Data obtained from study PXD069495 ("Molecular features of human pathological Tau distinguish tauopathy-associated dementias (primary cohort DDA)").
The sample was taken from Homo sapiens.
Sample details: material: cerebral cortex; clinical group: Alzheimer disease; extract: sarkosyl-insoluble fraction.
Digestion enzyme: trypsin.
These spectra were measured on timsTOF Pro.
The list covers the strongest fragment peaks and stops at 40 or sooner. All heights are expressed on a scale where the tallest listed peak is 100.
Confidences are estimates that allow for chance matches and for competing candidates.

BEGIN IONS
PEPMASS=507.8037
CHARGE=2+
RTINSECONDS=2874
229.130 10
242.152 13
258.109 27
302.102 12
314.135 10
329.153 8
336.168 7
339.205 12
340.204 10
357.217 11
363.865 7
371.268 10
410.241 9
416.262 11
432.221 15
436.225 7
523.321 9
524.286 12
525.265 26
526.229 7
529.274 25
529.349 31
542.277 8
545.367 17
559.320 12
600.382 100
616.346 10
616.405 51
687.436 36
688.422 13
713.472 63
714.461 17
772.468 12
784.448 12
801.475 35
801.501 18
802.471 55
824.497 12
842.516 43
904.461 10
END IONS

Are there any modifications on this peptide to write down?
None to report.

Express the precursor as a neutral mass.
With 1.00728 as the proton mass, (m/z − 1.00728) × 2 = 1013.593 Da.

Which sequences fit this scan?
ATELALLQR
Est. probability: 0.99

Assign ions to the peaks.
416.262 = y3; 529.349 = y4; 600.382 = y5; 713.472 = y6; 842.516 = y7; 824.497 = y7-H2O

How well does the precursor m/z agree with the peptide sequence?
The theoretical value, m/z 507.8007, yields a relative error of +5.8 ppm.